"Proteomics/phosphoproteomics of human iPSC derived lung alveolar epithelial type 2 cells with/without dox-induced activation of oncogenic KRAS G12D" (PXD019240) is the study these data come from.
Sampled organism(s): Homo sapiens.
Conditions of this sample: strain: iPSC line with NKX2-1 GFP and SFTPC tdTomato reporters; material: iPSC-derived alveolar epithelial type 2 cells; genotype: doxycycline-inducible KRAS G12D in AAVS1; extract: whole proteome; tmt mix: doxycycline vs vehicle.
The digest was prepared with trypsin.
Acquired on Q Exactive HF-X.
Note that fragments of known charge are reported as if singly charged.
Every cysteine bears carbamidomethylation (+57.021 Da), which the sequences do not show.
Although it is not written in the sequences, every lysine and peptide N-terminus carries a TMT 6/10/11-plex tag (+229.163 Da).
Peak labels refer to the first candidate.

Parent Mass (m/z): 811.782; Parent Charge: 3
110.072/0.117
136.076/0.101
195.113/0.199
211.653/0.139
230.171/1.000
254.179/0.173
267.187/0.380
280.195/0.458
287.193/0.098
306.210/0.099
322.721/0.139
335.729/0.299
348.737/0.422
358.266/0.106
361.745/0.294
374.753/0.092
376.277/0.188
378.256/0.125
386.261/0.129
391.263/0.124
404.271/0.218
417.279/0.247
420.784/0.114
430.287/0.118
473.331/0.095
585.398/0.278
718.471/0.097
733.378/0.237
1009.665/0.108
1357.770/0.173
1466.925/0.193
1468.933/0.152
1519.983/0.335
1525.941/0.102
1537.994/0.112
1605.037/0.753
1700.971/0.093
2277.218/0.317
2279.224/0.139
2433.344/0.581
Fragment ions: y1 +K at 376.277 | y11 at 1700.971 | b1 +G at 287.193 | b2 +V at 386.261 | b5 +TMD at 733.378 | a2 at 358.266 | prec at 2433.344 | intact tag at 230.171
Suggested sequence: GVTMDVGMTKFETTTK (probable, 90%)
PTMs: only the fixed ones; Molecular formula: C98[13C]12H184N21[15N]3O32S2; Theoretical neutral mass: 2432.3264 Da; Explained intensity: 27%; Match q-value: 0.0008; Protein: HBS1-like protein (HBS1L, Q9Y450); Position in protein: 323-338; Taxon: Homo sapiens; Order not shown by the fragments: T3-D5, V6-T15